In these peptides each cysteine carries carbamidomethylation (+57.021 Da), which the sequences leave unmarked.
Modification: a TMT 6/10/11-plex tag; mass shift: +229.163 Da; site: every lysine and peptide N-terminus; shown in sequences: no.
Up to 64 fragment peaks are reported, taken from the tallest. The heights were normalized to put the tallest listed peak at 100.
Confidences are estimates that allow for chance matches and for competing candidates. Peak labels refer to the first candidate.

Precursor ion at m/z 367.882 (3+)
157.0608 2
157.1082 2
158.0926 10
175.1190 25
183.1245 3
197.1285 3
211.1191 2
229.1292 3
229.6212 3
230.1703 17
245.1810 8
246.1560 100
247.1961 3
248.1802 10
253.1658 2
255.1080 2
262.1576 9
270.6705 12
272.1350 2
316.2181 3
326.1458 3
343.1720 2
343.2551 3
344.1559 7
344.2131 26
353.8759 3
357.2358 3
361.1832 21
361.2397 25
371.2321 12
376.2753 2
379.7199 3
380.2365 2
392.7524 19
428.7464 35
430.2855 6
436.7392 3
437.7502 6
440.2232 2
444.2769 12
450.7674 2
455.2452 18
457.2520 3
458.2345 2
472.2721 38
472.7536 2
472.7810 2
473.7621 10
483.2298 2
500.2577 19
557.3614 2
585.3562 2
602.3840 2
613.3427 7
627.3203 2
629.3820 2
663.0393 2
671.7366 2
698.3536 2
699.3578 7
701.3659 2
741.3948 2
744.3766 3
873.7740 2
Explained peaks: 246.1560 -> y2+, 472.2721 -> b2+, 428.7464 -> b5++, 344.2131 -> b1+, 175.1190 -> y1+, 361.1832 -> y3+, 500.2577 -> y4-NH3+, 455.2452 -> b2-NH3+, 230.1703 -> tag ion, 371.2321 -> b4++, 444.2769 -> a2+, 158.0926 -> y1-NH3+, 613.3427 -> y5-NH3+, 344.1559 -> y3-NH3+, 316.2181 -> a1+, 229.1292 -> y2-NH3+, 379.7199 -> y6++, 343.1720 -> y3-H2O+, 157.1082 -> y1-H2O+, 741.3948 -> y6-NH3+, 585.3562 -> b3+, 557.3614 -> a3+, 272.1350 -> int RD
Best match: NQIRDAR
Match confidence: confident
Could also be: none close
Modifications: only the fixed ones | Molecular formula: C42[13C]4H81N16[15N]O14 | Monoisotopic mass: 1100.6253 Da | Matched intensity: 66% | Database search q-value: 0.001

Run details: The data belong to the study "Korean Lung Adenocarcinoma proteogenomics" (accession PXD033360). Source organism: Homo sapiens. Sample details: material: lung tissue; clinical group: never-smoker lung adenocarcinoma without EGFR or ALK alteration; extract: tryptic peptides, high-pH reversed-phase fraction, global proteome; fraction: 23. Protein digestion was performed with trypsin. The instrument in this experiment was Q Exactive; ions were fragmented by HCD.